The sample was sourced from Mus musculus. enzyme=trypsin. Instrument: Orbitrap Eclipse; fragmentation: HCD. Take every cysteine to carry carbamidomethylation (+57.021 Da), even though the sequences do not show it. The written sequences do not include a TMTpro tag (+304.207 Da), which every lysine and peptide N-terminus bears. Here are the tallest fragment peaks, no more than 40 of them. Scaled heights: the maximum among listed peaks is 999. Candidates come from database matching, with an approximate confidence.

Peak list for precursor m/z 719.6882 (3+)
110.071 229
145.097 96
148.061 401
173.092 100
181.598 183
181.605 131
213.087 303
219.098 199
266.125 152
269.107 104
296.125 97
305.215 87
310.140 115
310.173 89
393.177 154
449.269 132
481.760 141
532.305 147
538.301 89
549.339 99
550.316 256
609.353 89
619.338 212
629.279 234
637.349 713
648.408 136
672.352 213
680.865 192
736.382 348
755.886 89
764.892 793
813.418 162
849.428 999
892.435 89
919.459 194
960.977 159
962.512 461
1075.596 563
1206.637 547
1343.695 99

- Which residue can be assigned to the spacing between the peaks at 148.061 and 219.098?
  With a residue mass of 71.037, alanine (A) matches the gap of 71.037.

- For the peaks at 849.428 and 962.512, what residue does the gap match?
  The spacing of 113.084 matches leucine or isoleucine (L/I), whose residue mass is 113.084.

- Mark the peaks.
  y1 +E (148.061) | y2 +A (219.098) | y6 (629.279) | b2 +GS (449.269) | b3 +T (550.316) | b4 +S (637.349) | b6 +PD (849.428) | b7 +L (962.512) | b8 +L (1075.596) | b9 +M (1206.637) | b10 +H (1343.695) | b10^2+ (672.352) | b11^2+ +Q (736.382) | b12^2+ +G (764.892) | b13^2+ +P (813.418) | b15^2+ +PD (919.459) | b3-18 (532.305) | b4-18 (619.338) | b12-18^2+ (755.886) | b16-18^2+ (960.977) | a4 (609.353) | TA-28 internal (145.097) | TA internal (173.092) | PD internal (213.087) | HQ internal (266.125) | MH internal (269.107) | PPD internal (310.140) | H immonium (110.071) | tag ion (305.215)

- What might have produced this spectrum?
  GSTSPDLLMHQGPPDTAE (very high, 99%)

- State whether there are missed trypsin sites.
  There are none.

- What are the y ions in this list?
  y1, y2 and y6.

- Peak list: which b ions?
  b2, b3, b4, b6, b7, b8, b9, b10, b11, b12, b13 and b15.